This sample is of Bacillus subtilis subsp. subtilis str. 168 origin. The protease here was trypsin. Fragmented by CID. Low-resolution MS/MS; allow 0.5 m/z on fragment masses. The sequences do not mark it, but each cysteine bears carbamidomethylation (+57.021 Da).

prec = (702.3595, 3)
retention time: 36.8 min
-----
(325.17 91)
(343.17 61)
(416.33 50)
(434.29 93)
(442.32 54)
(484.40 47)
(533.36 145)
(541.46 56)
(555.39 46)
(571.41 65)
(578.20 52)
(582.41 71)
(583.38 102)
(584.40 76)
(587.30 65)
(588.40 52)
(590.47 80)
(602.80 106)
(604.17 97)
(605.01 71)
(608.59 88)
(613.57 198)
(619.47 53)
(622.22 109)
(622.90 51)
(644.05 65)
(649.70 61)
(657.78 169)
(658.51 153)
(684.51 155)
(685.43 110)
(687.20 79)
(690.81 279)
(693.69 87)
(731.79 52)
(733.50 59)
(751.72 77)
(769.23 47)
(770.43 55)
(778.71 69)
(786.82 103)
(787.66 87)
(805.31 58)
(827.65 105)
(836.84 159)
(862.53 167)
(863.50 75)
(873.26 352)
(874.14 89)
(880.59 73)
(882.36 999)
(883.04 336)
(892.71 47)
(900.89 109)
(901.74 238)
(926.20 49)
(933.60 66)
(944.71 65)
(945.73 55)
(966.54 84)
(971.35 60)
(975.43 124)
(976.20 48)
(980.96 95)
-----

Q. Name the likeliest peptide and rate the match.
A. GVSVPEGKVAFTAEEAVESAK, probability 99%

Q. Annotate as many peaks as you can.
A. [(325.17, "b4-H2O"), (343.17, "b4"), (416.33, "y4-H2O"), (434.29, "y4"), (533.36, "y5"), (604.17, "y6"), (613.57, "b13-H2O++"), (733.50, "y7"), (786.82, "b16++"), (827.65, "b17-H2O++"), (836.84, "b17++"), (862.53, "y8"), (863.50, "y8 isotope"), (873.26, "y17-H2O++"), (882.36, "y17++"), (900.89, "b18++"), (933.60, "y9"), (944.71, "b19++"), (975.43, "y19++")]

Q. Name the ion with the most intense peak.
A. The peak at m/z 882.36 is the ion y17++, which here means the last 17 residues (PEGKVAFTAEEAVESAK), charge 2+.

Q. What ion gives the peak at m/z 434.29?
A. That peak, m/z 434.29, is y4: the last 4 residues (ESAK), charge 1+.